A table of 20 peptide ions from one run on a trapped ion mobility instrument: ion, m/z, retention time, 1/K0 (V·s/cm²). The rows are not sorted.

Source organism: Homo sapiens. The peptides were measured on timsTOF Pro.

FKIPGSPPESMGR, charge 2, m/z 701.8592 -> 1/K0 0.992, RT 45.5 min
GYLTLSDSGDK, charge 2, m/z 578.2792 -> 1/K0 0.905, RT 40.5 min
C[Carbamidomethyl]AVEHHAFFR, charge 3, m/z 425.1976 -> 1/K0 0.763, RT 24.8 min
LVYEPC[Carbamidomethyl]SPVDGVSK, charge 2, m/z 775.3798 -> 1/K0 1.030, RT 49.1 min
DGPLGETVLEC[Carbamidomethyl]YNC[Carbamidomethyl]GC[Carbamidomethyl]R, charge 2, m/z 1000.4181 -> 1/K0 1.140, RT 64.1 min
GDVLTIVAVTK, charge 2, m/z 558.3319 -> 1/K0 0.920, RT 62.3 min
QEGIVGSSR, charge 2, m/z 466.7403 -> 1/K0 0.805, RT 16.9 min
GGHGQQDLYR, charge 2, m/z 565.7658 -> 1/K0 0.879, RT 13.2 min
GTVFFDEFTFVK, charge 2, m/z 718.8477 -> 1/K0 1.002, RT 89.2 min
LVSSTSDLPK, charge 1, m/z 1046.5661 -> 1/K0 1.149, RT 32.6 min
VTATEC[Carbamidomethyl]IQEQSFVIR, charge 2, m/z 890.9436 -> 1/K0 1.100, RT 59.1 min
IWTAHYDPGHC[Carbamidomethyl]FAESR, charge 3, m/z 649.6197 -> 1/K0 0.921, RT 43.7 min
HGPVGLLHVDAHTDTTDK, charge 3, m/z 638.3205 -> 1/K0 0.932, RT 33.4 min
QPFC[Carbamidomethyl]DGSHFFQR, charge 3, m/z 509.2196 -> 1/K0 0.830, RT 46.0 min
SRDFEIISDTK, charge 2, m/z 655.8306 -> 1/K0 0.969, RT 38.6 min
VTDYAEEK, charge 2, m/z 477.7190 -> 1/K0 0.806, RT 17.2 min
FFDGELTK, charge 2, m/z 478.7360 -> 1/K0 0.817, RT 45.5 min
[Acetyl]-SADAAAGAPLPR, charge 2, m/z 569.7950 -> 1/K0 0.939, RT 46.0 min
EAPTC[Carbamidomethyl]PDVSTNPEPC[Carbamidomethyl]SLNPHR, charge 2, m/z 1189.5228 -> 1/K0 1.231, RT 42.0 min
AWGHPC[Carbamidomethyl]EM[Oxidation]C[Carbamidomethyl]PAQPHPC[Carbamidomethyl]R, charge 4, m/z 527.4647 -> 1/K0 0.835, RT 26.4 min